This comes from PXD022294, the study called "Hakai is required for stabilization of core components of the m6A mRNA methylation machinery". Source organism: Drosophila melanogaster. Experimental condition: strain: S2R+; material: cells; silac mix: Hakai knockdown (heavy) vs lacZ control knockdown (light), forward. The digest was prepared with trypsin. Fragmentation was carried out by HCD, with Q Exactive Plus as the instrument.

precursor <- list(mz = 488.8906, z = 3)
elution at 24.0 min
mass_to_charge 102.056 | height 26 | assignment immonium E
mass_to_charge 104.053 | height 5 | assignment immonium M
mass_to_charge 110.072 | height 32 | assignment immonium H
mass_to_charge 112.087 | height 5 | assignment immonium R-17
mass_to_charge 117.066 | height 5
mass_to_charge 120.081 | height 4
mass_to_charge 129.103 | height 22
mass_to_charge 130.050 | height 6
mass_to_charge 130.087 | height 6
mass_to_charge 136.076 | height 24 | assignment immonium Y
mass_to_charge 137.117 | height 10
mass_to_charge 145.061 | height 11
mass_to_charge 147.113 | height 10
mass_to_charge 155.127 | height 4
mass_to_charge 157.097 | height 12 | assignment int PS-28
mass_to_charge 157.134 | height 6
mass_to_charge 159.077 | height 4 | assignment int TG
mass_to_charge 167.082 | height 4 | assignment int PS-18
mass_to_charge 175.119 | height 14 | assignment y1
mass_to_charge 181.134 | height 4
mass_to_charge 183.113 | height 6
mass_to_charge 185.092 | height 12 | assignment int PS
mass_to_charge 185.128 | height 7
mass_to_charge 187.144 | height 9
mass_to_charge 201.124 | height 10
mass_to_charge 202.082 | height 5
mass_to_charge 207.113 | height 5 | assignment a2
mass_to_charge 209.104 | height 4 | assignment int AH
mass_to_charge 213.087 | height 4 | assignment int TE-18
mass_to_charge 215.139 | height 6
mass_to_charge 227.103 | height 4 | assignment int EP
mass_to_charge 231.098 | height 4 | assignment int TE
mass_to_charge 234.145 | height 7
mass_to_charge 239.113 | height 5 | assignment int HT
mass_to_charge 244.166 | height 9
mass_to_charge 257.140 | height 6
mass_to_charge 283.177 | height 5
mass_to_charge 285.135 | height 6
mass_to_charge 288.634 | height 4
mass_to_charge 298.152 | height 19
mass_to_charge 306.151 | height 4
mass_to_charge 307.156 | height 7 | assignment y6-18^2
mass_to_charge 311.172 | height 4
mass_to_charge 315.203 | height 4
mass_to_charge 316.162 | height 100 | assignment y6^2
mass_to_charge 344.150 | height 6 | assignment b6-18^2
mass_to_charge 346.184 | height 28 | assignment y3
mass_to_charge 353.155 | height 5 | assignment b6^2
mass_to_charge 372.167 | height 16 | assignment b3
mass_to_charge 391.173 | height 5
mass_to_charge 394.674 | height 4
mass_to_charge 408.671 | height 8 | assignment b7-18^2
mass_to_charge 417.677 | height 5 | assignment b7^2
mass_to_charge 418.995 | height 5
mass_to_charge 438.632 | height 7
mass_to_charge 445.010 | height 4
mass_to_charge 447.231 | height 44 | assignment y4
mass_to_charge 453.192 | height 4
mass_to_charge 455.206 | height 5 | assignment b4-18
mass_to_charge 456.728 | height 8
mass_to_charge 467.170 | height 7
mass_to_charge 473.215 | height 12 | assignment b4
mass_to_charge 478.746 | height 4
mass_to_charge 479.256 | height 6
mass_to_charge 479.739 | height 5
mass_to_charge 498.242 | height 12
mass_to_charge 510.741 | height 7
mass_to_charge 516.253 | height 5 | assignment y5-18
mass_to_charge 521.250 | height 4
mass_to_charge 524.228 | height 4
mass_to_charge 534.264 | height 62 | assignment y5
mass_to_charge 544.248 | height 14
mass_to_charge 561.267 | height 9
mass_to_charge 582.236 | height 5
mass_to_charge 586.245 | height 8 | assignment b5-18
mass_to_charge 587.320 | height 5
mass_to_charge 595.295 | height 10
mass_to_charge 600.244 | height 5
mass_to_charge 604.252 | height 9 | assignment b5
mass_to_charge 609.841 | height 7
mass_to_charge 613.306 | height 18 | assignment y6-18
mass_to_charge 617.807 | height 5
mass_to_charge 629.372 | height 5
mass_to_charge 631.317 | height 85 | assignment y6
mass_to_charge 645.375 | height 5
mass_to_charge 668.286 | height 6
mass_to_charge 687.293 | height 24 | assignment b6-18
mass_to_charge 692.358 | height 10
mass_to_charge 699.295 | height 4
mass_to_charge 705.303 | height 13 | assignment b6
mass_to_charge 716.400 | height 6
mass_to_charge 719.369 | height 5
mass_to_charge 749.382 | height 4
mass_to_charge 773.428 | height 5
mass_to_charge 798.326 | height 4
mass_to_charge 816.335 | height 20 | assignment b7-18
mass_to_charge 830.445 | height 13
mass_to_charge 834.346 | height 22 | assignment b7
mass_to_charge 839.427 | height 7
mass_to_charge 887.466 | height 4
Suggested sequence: YAHTMTEPSTGNR
Match confidence: confident
Also possible: nothing close
Mods: none
Share of listed intensity explained: 61%
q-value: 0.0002
Organism: Drosophila melanogaster
Observed mass: 1463.650 Da